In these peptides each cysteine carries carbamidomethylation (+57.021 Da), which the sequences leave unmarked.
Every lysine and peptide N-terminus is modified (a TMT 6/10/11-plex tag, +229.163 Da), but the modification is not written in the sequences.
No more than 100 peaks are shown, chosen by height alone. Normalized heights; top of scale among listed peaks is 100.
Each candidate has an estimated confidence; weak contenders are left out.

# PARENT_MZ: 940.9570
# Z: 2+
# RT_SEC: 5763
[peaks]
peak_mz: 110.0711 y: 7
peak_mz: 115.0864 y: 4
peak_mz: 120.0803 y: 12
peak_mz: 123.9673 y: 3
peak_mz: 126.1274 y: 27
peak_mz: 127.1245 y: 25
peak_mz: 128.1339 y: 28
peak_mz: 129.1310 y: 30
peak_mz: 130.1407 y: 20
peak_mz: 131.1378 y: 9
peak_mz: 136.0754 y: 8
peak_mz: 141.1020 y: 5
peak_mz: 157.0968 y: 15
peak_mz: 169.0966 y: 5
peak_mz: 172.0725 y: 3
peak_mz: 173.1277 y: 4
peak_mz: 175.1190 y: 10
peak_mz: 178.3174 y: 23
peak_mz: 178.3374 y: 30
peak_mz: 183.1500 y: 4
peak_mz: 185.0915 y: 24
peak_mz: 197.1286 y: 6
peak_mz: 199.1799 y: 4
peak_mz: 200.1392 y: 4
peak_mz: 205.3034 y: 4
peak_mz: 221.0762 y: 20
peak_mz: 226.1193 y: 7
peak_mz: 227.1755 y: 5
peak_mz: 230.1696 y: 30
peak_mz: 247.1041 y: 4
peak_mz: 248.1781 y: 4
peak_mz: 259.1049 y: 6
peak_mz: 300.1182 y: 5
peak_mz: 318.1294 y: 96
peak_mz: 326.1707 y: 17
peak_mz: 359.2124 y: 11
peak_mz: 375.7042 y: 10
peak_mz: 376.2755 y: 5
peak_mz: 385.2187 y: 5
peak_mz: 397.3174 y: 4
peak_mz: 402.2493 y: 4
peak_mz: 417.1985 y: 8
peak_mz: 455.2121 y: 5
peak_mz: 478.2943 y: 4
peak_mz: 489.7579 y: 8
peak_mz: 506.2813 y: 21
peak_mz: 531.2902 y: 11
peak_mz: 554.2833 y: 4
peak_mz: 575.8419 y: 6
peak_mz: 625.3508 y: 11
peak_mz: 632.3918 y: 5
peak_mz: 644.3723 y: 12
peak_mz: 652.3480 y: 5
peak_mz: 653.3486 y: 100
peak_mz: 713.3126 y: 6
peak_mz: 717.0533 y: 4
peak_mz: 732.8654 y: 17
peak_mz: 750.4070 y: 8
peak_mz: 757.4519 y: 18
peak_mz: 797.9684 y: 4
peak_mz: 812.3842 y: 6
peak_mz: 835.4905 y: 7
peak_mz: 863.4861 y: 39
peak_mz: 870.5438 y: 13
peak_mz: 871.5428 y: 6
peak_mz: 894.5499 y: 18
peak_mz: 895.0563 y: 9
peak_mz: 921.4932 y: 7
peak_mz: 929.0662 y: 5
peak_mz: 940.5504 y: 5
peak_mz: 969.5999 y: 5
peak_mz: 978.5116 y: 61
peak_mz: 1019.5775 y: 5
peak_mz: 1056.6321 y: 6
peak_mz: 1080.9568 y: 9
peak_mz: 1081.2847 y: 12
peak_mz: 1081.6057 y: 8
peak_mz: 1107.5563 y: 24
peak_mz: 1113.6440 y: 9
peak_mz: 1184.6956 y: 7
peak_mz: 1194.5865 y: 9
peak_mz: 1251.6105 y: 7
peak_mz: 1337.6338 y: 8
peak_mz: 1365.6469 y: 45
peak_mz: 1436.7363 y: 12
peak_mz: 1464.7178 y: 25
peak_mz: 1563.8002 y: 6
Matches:
#1 EFFPLDESGNVVPSD	99%
Modified residues: only the fixed ones
Chemical formula: C82[13C]4H126N17[15N]O29
Explained intensity: 65%
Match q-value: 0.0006
Protein: Aldo-keto reductase family 1 member B1 (AKR1B1, P15121)
Protein's organism: Homo sapiens
Measured neutral mass: 1879.899 Da
Termini: one end was not made by the enzyme
Order not shown by the fragments: S14-D15
Labelled peaks: 221.0762: y2+, 318.1294: y3+, 417.1985: y4+, 359.2124: b1+, 506.2813: b2+, 653.3486: b3+, 750.4070: b4+, 863.4861: b5+, 978.5116: b6+, 1107.5563: b7+, 1194.5865: b8+, 1251.6105: b9+, 1365.6469: b10+, 1464.7178: b11+, 1563.8002: b12+, 300.1182: y3-H2O+, 625.3508: a3+, 835.4905: a5+, 157.0968: int(PS-CO), 172.0725: int(GN), 185.0915: int(PS), 197.1286: int(VP), 259.1049: int(SGN), 326.1707: int(PLD), 455.2121: int(PLDE), 120.0803: immonium F, 230.1696: tag ion, 126.1274: reporter, 127.1245: reporter, 128.1339: reporter, 129.1310: reporter, 130.1407: reporter, 131.1378: reporter

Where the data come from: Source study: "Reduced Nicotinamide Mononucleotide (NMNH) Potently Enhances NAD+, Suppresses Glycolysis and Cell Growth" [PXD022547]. Sample source (organism): Homo sapiens. Conditions of this sample: material: cultured cells. Digested with trypsin. How were the spectra acquired? On Orbitrap Fusion Lumos, using HCD.